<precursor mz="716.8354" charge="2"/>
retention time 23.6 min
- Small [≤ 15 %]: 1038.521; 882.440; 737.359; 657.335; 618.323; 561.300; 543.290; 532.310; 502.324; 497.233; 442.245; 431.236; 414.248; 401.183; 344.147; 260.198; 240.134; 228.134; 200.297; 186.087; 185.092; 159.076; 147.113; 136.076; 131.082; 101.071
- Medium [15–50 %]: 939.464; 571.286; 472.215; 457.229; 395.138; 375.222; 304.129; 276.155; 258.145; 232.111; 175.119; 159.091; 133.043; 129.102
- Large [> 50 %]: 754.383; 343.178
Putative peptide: YAC[Carbamidomethyl]VGQPPEAANR
ID confidence: almost certain, 99%
Other candidates: none
Modified residues: carbamidomethylation on C3
Calculated monoisotopic mass: 1431.6565 Da
Mass error: -0.2 ppm
Explained intensity: 41%
Bond coverage: 7 of 12
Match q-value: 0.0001
Source protein: DUF2378 family protein (MXAN_2387, Q1D9R6)
Neutral mass: 1431.656 Da
Peak annotations: [(175.12, "y1"), (431.24, "y4"), (657.34, "y6"), (754.38, "y7"), (882.44, "y8"), (939.46, "y9"), (395.14, "b3"), (737.36, "y7-17"), (186.09, "internal-GQ"), (101.07, "imm Q"), (133.04, "imm C(cam)"), (136.08, "imm Y")]

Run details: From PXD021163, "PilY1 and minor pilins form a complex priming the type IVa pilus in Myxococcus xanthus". Taxonomy: Myxococcus xanthus DK 1622. Proteins were digested with trypsin. Measured on Q Exactive.